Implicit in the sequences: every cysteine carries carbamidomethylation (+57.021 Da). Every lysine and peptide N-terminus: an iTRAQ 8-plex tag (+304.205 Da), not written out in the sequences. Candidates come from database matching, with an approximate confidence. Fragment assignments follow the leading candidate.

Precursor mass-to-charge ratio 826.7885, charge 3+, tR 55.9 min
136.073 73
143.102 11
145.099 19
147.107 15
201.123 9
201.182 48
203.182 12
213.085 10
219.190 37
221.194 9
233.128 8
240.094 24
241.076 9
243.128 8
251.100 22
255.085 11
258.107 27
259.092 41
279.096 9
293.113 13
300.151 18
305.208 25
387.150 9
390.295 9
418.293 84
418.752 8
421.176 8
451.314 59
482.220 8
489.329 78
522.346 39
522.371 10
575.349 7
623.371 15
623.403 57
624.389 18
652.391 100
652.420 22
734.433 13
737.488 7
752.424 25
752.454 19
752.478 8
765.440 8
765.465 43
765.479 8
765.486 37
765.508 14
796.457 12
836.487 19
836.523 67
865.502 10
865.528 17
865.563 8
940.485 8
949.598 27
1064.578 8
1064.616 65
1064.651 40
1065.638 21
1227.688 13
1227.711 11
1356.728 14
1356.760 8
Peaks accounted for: 451.31 (y1); 522.35 (y2); 623.40 (y3); 752.45 (y4); 865.53 (y5); 418.29 (b1); 489.33 (b2); 652.39 (b3); 765.48 (b4); 836.52 (b5); 949.60 (b6); 1064.62 (b7); 1227.69 (b8); 1356.73 (b9); 734.43 (y4-H2O); 390.30 (a1); 624.39 (a3); 737.49 (a4); 240.09 (internal-EQ-H2O); 251.10 (internal-DY-CO); 258.11 (internal-EQ); 279.10 (internal-DY); 293.11 (internal-YE); 300.15 (internal-ALD); 387.15 (internal-EQE); 136.07 (imm. Y); 305.21 (intact tag)
Rank 1: LAYIALDYEQELETAK
Posterior probability: 0.99
Molecular formula: C99[13C]14H180N24[15N]2O35; Precursor mass error: -3.1 ppm; Share of listed intensity explained: 60%; Bonds covered: 14 of 15; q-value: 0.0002; Stretches of unproven order: Q10-E11

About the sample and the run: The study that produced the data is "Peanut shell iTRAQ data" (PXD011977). Species sampled: Arachis hypogaea. The sample: run type: fraction series; material: shell; extract: high-pH reversed-phase peptide fraction; itraq channels: mixed treatment conditions. Protease: trypsin. Instrument | TripleTOF 5600.